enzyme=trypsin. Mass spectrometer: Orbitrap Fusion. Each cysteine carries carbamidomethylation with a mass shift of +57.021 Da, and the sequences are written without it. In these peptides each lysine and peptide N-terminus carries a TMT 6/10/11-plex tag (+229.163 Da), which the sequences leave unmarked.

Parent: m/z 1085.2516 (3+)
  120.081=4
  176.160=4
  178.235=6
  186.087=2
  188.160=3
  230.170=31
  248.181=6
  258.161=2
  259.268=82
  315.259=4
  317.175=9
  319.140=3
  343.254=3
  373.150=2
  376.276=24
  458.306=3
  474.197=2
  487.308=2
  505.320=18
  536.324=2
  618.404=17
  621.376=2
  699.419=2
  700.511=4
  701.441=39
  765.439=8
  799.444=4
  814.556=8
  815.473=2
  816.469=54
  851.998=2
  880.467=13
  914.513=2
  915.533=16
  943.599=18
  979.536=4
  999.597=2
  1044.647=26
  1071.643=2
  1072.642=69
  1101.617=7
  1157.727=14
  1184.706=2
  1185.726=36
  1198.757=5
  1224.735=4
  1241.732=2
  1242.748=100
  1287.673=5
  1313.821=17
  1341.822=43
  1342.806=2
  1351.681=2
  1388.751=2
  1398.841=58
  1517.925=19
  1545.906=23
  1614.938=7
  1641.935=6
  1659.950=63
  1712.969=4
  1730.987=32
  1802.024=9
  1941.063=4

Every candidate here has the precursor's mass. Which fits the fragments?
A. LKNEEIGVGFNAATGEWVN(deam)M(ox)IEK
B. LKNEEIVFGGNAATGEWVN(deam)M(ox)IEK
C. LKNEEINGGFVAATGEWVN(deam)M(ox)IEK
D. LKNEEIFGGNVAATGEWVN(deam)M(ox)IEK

Candidate A. The b and y ion matches total 20 for A, 17 for B, 16 for C and 16 for D.

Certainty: 99%
Assigned peaks: 120.081 imm F, 186.087 internal NA, 230.170 cleaved tag, 315.259 a1, 319.140 internal GFN, 343.254 b1, 373.150 internal GEW, 376.276 y1, 474.197 internal TGEW, 487.308 y2-H2O, 505.320 y2, 618.404 y3, 700.511 b2, 701.441 y4-CH4SO, 765.439 y4, 814.556 b3, 816.469 y5-CH4SO, 880.467 y5, 915.533 y6-CH4SO, 943.599 b4, 979.536 y6, 1044.647 a5, 1072.642 b5, 1101.617 y7-CH4SO, 1157.727 a6, 1185.726 b6, 1224.735 b7-H2O, 1242.748 b7, 1287.673 y9-CH4SO, 1313.821 a8, 1341.822 b8, 1351.681 y9, 1398.841 b9, 1545.906 b10, 1641.935 b11-H2O, 1659.950 b11, 1712.969 b12-H2O, 1730.987 b12, 1802.024 b13